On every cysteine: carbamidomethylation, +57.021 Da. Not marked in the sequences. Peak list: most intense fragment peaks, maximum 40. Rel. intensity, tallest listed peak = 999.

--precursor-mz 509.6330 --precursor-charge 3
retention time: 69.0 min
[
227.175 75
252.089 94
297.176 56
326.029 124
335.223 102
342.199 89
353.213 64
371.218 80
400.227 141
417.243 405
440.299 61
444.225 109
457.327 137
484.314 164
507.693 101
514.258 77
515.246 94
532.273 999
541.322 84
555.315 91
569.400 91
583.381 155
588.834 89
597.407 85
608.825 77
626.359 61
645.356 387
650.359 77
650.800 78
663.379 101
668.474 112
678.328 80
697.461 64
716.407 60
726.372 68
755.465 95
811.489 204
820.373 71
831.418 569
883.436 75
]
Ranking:
#1 IKEIIVDALDIER - 0.99
Modifications: none
Formula: C68H119N17O22
Observed mass: 1525.877 Da
Identified fragments:
* 227.175 = II internal
* 342.199 = LDI internal
* 353.213 = b_3-18
* 400.227 = y_3-17
* 417.243 = y_3
* 484.314 = b_4
* 514.258 = y_4-18
* 515.246 = y_4-17
* 532.273 = y_4
* 569.400 = a_5
* 597.407 = b_5
* 645.356 = y_5
* 716.407 = y_6
* 811.489 = b_7
* 831.418 = y_7

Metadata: Sample source (organism): Flavobacterium johnsoniae. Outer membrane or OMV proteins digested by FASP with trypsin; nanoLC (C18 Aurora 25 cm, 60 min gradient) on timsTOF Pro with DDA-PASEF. Sample details: medium: CYE medium. Peptides were produced with trypsin as the protease. Instrument | timsTOF Pro.